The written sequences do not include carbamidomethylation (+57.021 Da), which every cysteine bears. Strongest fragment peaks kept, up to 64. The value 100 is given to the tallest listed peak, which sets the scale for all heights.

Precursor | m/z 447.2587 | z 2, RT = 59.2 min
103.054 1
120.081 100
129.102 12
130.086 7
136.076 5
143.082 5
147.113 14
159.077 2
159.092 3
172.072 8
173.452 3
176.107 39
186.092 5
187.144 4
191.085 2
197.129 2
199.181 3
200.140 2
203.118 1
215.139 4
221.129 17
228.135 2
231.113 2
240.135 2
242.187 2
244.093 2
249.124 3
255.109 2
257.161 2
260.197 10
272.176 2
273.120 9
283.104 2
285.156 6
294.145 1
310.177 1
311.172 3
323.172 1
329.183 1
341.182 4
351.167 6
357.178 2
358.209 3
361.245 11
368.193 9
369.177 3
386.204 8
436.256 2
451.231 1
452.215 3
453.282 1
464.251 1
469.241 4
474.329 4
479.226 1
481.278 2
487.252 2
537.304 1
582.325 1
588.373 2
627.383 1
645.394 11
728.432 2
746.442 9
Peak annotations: y1 +K (147.11), y2 +L (260.20), y3 +T (361.25), y4 +L (474.33), y5 +N (588.37), y6 +G (645.39), y7 +T (746.44), b2 +FT (249.12), y1-H2O (129.10), y1-NH3 (130.09), y2-H2O (242.19), y6-H2O (627.38), y7-H2O (728.43), b2-H2O (231.11), a2 (221.13), int(TG) (159.08), int(GN) (172.07), int(LT-CO) (187.14), int(LT-H2O) (197.13), int(NL-CO) (200.14), int(LT) (215.14), int(NL) (228.14), int(TGN-H2O) (255.11), int(TGN) (273.12), int(GNL) (285.16), int(NLT-H2O) (311.17), int(NLT) (329.18), int(TGNL) (386.20), immonium F (120.08)
Sequences that fit:
- FTGNLTLK | 99%
Molecular formula: C41H68N10O12
Calculated mass: 892.5018 Da
Protein match: Autotransporter beta-domain protein (HMPREF0397_0697, D5RBW2)
Protein's organism: Fusobacterium nucleatum
Observed mass: 892.503 Da

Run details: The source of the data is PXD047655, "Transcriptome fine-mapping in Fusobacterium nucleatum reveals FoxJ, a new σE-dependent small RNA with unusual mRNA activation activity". The sample derives from Fusobacterium nucleatum subsp. nucleatum ATCC 23726. Experimental condition: strain: ATCC 23726; material: cells; genome: NZ_CP028109.1. Protein cleavage by trypsin. The peptide ions were fragmented by HCD; the mass spectrometer was Orbitrap Fusion.